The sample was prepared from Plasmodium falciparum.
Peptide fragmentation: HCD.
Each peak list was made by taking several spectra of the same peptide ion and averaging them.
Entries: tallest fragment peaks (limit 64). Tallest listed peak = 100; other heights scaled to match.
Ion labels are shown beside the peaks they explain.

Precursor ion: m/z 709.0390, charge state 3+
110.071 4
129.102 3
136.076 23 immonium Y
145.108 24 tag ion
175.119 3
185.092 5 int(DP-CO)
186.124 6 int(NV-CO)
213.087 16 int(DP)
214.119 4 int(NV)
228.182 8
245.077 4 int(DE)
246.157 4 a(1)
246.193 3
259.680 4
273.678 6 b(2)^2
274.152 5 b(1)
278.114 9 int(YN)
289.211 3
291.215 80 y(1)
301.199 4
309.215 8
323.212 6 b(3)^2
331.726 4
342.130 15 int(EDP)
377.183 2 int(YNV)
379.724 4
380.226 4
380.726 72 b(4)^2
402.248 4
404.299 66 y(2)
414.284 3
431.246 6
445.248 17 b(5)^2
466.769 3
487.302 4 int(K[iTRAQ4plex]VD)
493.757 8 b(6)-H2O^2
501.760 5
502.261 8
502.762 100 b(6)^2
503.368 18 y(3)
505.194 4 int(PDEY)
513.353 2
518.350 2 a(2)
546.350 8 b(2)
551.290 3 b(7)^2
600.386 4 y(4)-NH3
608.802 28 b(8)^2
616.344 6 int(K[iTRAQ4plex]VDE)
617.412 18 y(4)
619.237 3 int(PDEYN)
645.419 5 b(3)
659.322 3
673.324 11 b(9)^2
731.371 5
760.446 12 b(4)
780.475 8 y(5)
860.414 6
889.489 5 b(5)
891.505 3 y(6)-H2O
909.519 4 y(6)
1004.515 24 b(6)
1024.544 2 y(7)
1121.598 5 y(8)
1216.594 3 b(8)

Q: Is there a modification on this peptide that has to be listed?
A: Yes, specifically an iTRAQ 4-plex tag on the N-terminus, an iTRAQ 4-plex tag on K2 and an iTRAQ 4-plex tag on K14.

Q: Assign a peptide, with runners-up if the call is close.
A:
1. [iTRAQ4plex]-EK[iTRAQ4plex]VDEDPDEYNVLK[iTRAQ4plex], probability 99%

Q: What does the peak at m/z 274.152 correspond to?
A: m/z 274.152 = b(1); the first residue (E), charge 1+.

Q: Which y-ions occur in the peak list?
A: y1, y2, y3, y4, y5, y6, y7 and y8.

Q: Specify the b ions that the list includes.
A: b1, b2, b3, b4, b5, b6, b7, b8 and b9.